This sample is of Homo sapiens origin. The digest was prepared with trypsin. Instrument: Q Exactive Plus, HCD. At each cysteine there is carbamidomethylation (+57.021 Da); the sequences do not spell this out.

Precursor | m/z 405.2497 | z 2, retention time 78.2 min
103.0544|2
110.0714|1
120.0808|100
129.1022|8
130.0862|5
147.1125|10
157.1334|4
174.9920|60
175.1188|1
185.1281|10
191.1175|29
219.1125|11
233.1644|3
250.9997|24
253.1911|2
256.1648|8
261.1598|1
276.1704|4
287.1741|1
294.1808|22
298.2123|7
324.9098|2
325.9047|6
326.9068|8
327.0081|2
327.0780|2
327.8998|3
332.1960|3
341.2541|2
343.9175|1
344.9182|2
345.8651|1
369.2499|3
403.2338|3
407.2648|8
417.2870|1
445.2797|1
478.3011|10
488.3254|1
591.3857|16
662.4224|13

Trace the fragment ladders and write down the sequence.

The 2+ precursor at m/z 405.2497 corresponds to a neutral mass of 808.485 Da.

Series: y; read from: C-terminus; start: water plus a proton (19.018):
y1 147.1125: +128.0947 = K
y2 294.1808: +147.0683 = F
y3 407.2648: +113.0840 = L/I
y4 478.3011: +71.0363 = A
y5 591.3857: +113.0846 = L/I
y6 662.4224: +71.0367 = A
Last y ion to whole peptide (MH+): 147.07 = F

Start at 1.007 (a proton) and follow the b series from the N-terminus:
b2 219.1125: +218.1052 = a gap, perhaps A + F
b3 332.1960: +113.0835 = L/I
b4 403.2338: +71.0378 = A
What remains between the final b ion and the whole peptide (MH+, less water)? 388.25 = residues left unassigned

The peptide assignment is FALALFK, for which the calculated mass is 808.485 Da. Caveat: nothing in these steps tells L from I.

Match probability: 99%
Fragment matches:
120.0808: imm(F)
191.1175: a2
294.1808: y2
591.3857: y5
662.4224: y6
219.1125: b2
478.3011: y4
147.1125: y1
185.1281: internal AL
129.1022: y1-H2O
256.1648: internal ALA
407.2648: y3
298.2123: internal LAL
130.0862: y1-NH3
276.1704: y2-H2O
157.1334: internal AL-CO
332.1960: b3
369.2499: internal ALAL
403.2338: b4
233.1644: internal LF-CO
261.1598: internal LF
445.2797: internal LALF